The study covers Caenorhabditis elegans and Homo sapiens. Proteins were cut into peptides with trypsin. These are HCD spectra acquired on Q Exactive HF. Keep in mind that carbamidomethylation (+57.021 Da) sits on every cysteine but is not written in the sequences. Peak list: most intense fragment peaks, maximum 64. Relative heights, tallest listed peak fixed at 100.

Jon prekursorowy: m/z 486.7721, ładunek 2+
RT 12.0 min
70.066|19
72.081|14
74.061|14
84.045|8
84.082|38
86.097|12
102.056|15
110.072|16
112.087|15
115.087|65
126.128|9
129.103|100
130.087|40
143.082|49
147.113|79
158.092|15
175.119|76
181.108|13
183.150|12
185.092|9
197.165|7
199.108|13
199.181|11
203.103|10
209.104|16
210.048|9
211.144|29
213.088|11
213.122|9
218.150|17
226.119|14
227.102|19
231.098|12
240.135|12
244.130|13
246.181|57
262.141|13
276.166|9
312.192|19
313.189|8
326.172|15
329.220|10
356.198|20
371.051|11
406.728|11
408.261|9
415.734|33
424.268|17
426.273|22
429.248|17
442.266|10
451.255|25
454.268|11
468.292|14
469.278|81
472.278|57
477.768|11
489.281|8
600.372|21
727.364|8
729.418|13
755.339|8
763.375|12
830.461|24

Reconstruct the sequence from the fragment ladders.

Taking the precursor at m/z 486.7721 with its charge of 2+, we get a neutral mass of 971.530 Da.

y series, reading in from the C-terminus, initial value water plus a proton (19.018):
y1 147.113: +128.095 = K
y2 246.181: +99.068 = V
y4 472.278: +226.097 = a gap, perhaps E + P
y5 600.372: +128.094 = K
y6 729.418: +129.046 = E
y7 830.461: +101.043 = T
Remainder from the last y ion to MH+: 142.08 = maybe A + A

b ladder (N-terminus first), start = proton (1.007):
b2 143.082: +142.075 = maybe A + A
b3 244.130: +101.048 = T
b 727.364: +483.234 = residues not identified by this step
Whole peptide (MH+, less water) minus the last b ion: 227.16 = a gap, perhaps K + V

These steps get as far as [142.075 Da]TEK[226.097 Da]VK, leaving the gaps open.

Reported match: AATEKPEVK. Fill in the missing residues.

The gap of 142.075 is AA, calculated 142.074.
The gap of 226.097 is PE, calculated 226.095.
Whole peptide: calculated 971.529 Da, measured 971.530.

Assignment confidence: confident, 99%
Assignments: 129.103 y1-H2O, 147.113 y1, 115.087 a2, 246.181 y2, 472.278 y4, 143.082 b2, 130.087 y1-NH3, 84.082 immonium K-NH3, 415.734 y7 2+, 451.255 y8 2+, 830.461 y7, 600.372 y5, 227.102 PE internal, 70.066 immonium P, 102.056 immonium E, 326.172 PEV internal, 74.061 immonium T, 226.119 b3-H2O, 72.081 immonium V, 244.130 b3, 199.108 PE-CO internal, 729.418 y6, 231.098 TE internal, 213.088 TE-H2O internal, 477.768 parent-H2O 2+, 454.268 y4-H2O, 406.728 y7-H2O 2+, 203.103 TE-CO internal, 84.045 immonium E-H2O, 727.364 b7